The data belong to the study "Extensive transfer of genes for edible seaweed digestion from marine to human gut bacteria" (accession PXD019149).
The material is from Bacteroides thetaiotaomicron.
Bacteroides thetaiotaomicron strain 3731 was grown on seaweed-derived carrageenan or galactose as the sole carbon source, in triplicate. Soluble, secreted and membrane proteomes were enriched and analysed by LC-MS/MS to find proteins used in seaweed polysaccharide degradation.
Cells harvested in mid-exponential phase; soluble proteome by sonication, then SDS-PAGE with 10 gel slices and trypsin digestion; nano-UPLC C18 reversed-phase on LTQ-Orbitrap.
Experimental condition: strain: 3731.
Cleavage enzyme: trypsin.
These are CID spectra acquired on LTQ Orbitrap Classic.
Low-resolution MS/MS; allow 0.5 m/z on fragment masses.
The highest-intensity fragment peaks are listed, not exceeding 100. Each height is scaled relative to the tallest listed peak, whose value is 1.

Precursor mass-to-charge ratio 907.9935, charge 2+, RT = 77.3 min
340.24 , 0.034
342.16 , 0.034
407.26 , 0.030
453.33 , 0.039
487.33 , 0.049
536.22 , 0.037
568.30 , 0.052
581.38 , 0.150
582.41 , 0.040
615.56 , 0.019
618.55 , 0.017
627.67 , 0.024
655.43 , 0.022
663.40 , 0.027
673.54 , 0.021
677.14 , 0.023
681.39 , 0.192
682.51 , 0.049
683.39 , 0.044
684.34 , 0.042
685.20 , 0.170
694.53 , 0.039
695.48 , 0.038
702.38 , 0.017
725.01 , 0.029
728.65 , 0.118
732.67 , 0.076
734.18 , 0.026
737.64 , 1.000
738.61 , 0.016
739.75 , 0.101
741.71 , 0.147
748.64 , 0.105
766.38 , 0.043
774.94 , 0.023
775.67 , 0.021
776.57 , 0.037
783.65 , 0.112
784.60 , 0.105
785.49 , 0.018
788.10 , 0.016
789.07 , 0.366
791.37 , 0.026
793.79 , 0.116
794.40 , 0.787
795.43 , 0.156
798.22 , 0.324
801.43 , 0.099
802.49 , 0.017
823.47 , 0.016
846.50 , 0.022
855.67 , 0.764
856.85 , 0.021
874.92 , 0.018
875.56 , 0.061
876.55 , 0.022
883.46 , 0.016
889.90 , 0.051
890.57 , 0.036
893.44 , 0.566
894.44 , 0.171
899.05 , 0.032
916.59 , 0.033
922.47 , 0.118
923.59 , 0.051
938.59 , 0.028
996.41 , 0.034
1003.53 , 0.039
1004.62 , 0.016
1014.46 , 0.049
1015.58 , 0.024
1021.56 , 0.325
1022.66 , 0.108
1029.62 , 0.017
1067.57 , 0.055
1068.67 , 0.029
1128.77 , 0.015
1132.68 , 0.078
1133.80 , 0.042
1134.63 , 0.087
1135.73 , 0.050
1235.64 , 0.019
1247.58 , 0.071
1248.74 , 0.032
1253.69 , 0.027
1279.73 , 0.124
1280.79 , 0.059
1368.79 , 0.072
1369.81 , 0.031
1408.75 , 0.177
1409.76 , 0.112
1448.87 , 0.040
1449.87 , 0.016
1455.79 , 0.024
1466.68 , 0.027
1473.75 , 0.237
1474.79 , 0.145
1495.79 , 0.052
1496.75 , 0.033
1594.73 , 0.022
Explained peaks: y13²⁺ at 737.64, b7 at 794.40, b15²⁺ at 855.67, y8 at 893.44, b14-H2O²⁺ at 789.07, y9 at 1021.56, b14²⁺ at 798.22, y13 at 1473.75, b6 at 681.39, b12 at 1408.75, y8 iso1 at 894.44, b7 iso1 at 795.43, y13 iso1 at 1474.79, b11 at 1279.73, y13-H2O²⁺ at 728.65, b8 at 922.47, y14²⁺ at 793.79, b12 iso1 at 1409.76, y9 iso1 at 1022.66, b13²⁺ at 748.64, y10 at 1134.63, b10 at 1132.68, y11 at 1247.58, b11 iso1 at 1280.79, b13 at 1495.79, b5 at 568.30, b8 iso1 at 923.59, y10 iso1 at 1135.73, b6 iso1 at 682.51, a7 at 766.38, b10 iso1 at 1133.80, y9-H2O at 1003.53, y5 at 536.22, b7-H2O at 776.57, b3 at 342.16, b13 iso1 at 1496.75, y11 iso1 at 1248.74, parent-H2O²⁺ at 899.05, y4 at 407.26, b6-H2O at 663.40, y13-H2O at 1455.79, b14 at 1594.73, y9-H2O iso1 at 1004.62
Suggested sequence: VEIPELLKPLFESVDS
Assignment confidence: 99%
Error: +0.6 ppm
Matched intensity: 74%
Observed mass: 1813.972 Da
Residues the ladder does not order: V1-E2, P4-E5, P9-L10